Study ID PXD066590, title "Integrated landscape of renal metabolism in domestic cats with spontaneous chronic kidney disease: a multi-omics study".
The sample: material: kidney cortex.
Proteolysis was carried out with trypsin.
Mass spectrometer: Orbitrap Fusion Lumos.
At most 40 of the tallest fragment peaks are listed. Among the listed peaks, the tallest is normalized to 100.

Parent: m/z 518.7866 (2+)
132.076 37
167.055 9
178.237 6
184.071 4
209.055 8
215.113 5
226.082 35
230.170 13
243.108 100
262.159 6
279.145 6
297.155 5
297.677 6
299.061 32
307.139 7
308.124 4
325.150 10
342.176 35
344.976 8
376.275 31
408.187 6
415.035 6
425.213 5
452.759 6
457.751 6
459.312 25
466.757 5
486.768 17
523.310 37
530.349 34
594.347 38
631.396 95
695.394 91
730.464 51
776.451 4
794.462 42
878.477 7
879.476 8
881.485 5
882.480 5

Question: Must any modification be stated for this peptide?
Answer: Yes. On the peptide: oxidation on M6 and a TMT 6/10/11-plex tag on K7.

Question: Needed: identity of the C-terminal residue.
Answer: K, lysine.

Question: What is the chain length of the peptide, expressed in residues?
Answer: Its length is 7 residues.

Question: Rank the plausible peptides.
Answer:
1. NQVTAM[+15.9949]K[+229.1629]: secure, 99%

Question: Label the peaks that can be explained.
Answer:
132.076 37 unknown
167.055 9 unknown
178.237 6 unknown
184.071 4 unknown
209.055 8 unknown
215.113 5 a2
226.082 35 b2-NH3
230.170 13 intact tag
243.108 100 b2
262.159 6 unknown
279.145 6 unknown
297.155 5 unknown
297.677 6 unknown
299.061 32 unknown
307.139 7 unknown
308.124 4 unknown
325.150 10 b3-NH3
342.176 35 b3
344.976 8 unknown
376.275 31 y1
408.187 6 unknown
415.035 6 unknown
425.213 5 b4-H2O
452.759 6 y6-H2O²⁺
457.751 6 unknown
459.312 25 y2-CH4SO
466.757 5 unknown
486.768 17 unknown
523.310 37 y2
530.349 34 y3-CH4SO
594.347 38 y3
631.396 95 y4-CH4SO
695.394 91 y4
730.464 51 y5-CH4SO
776.451 4 y5-H2O
794.462 42 y5
878.477 7 unknown
879.476 8 unknown
881.485 5 unknown
882.480 5 unknown

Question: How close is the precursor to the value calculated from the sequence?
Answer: Computed m/z 518.7866, giving +0.1 ppm error.